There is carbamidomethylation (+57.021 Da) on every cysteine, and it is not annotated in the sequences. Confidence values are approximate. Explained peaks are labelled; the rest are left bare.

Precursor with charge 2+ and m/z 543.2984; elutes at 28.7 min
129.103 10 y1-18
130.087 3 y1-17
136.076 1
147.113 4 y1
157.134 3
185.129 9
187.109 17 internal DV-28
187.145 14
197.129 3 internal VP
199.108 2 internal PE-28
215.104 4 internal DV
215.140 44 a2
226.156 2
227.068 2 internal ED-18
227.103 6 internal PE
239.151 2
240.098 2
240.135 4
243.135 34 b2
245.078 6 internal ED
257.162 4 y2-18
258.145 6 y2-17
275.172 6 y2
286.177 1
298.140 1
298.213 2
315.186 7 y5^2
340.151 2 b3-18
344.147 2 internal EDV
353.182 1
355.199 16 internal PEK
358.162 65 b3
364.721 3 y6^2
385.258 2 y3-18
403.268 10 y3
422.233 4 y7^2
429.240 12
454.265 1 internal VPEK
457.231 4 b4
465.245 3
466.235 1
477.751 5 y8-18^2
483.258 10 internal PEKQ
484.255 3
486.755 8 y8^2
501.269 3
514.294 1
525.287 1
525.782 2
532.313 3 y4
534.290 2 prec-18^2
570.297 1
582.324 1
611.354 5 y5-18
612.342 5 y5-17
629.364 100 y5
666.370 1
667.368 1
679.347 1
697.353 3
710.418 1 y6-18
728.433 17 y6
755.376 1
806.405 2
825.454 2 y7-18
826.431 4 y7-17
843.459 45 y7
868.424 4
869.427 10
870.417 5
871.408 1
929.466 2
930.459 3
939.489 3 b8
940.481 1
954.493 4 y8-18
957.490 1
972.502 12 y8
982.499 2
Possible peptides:
- LEDVPEKQK	near certain, 99%
PTMs: none; Share of listed intensity explained: 82%; Protein match: mRNA cap guanine-N(7) methyltransferase (RNMT, O43148); Position in protein: 131-139; Organism: Homo sapiens

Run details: Organism: Homo sapiens. Fragmentation = HCD.